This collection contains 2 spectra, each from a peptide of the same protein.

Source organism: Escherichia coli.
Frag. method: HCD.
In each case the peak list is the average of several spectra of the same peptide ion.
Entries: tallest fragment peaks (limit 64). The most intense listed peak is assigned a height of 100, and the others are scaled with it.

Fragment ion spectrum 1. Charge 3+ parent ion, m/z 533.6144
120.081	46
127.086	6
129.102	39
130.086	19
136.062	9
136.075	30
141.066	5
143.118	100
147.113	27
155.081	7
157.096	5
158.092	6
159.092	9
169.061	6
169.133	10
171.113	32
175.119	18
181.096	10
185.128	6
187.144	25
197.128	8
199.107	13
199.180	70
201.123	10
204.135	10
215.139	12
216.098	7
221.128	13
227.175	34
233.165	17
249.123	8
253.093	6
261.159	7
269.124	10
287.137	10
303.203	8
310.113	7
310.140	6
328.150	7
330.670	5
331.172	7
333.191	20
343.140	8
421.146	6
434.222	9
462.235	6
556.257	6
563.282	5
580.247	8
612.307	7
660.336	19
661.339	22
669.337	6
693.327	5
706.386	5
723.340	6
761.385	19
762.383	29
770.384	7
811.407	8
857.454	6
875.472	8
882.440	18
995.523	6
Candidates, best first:
1. GIANTFIAAQGHDVGK [firm]
Fragment annotation: 147.113 -> y1, 204.135 -> y2, 303.203 -> y3, 612.307 -> y6, 811.407 -> y8, 882.440 -> y9, 995.523 -> y10, 171.113 -> b2, 129.102 -> y1-H2O, 130.086 -> y1-NH3, 723.340 -> y7-NH3, 563.282 -> y11-NH3²⁺, 143.118 -> a2, 269.124 -> int. ANT-H2O, 287.137 -> int. ANT, 310.113 -> int. GHD, 120.081 -> imm(F)

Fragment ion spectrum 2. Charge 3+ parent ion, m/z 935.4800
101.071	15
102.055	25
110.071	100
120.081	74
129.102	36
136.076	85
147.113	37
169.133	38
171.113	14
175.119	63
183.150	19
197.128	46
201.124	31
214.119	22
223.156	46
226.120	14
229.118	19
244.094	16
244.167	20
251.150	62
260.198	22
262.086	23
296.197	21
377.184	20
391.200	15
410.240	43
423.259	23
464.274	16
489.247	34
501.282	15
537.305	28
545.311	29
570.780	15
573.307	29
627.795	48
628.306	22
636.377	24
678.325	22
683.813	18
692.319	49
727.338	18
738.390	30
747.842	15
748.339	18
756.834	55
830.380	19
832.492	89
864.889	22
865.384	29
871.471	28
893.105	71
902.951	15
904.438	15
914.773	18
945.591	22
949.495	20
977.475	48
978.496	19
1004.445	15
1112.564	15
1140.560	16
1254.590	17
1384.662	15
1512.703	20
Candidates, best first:
1. HLGRPTEGEYNEEFSLLPVVNYLK [firm]
Fragment annotation: 147.113 -> y1, 260.198 -> y2, 423.259 -> y3, 537.305 -> y4, 636.377 -> y5, 832.492 -> y7, 945.591 -> y8, 251.150 -> b2, 464.274 -> b4, 977.475 -> b9, 489.247 -> b9²⁺, 1140.560 -> b10, 570.780 -> b10²⁺, 1254.590 -> b11, 627.795 -> b11²⁺, 692.319 -> b12²⁺, 1512.703 -> b13, 756.834 -> b13²⁺, 830.380 -> b14²⁺, 129.102 -> y1-H2O, 683.813 -> b12-NH3²⁺, 747.842 -> b13-H2O²⁺, 748.339 -> b13-NH3²⁺, 864.889 -> b15-H2O²⁺, 865.384 -> b15-NH3²⁺, 223.156 -> a2, 949.495 -> a9, 1112.564 -> a10, 169.133 -> int. PV-CO, 171.113 -> int. LG, 197.128 -> int. PV, 201.124 -> int. SL, 214.119 -> int. VN, 244.094 -> int. NE, 296.197 -> int. PVV, 377.184 -> int. VNY, 391.200 -> int. NYL, 410.240 -> int. PVVN, 573.307 -> int. PVVNY, 102.055 -> imm(E), 110.071 -> imm(H), 120.081 -> imm(F), 136.076 -> imm(Y), 628.306 -> b11²⁺ isotope

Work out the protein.
Phosphoglycerate kinase (pgk, P0A799).

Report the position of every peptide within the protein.
HLGRPTEGEYNEEFSLLPVVNYLK (59-82), GIANTFIAAQGHDVGK (216-231).

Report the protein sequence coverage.
40 out of 387 residues (10%).